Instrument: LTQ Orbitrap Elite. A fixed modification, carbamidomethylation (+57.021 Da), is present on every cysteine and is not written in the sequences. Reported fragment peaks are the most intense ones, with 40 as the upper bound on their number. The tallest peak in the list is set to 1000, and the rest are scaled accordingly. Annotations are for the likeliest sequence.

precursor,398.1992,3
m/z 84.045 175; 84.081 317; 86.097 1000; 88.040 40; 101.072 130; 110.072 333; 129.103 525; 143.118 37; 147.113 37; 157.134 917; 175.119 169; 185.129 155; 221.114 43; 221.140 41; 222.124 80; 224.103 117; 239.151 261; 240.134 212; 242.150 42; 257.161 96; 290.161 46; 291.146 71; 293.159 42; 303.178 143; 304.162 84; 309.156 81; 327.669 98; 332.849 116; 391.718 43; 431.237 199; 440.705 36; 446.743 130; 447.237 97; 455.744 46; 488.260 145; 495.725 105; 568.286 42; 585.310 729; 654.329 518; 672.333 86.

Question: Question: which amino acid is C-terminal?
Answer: R, arginine.

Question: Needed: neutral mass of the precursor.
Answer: In daltons, 1191.576, from (m/z − 1.00728) × 3.

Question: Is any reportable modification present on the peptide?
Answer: Yes. On the peptide: phosphorylation on S5.

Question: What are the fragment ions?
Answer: y1 175.12; y2 303.18; y3 431.24; y4 488.26; y5 585.31; y5^2+ 293.16; y7^2+ 440.71; b2 185.13; y5-NH3 568.29; y6-H3PO4 654.33; y6-H3PO4^2+ 327.67; y7-H3PO4^2+ 391.72; y8-H3PO4^2+ 455.74; y8-H2O^2+ 495.73; a2 157.13; LQ internal 242.15; QK internal 257.16; Imm-Q-NH3 84.05; Imm-K-NH3 84.08; Imm-L/I 86.10; Imm-Q 101.07

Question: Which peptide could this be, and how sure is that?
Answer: ALQKS[Phospho]PGQQR
Estimated probability: 99%

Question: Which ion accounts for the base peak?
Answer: What appears at m/z 86.097 is Imm-L/I, namely the immonium ion of leucine or isoleucine.

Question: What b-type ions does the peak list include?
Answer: b2.

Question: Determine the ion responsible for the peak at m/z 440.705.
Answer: m/z 440.705 is assigned as y7^2+, that is, the last 7 residues (KSPGQQR), charge 2+.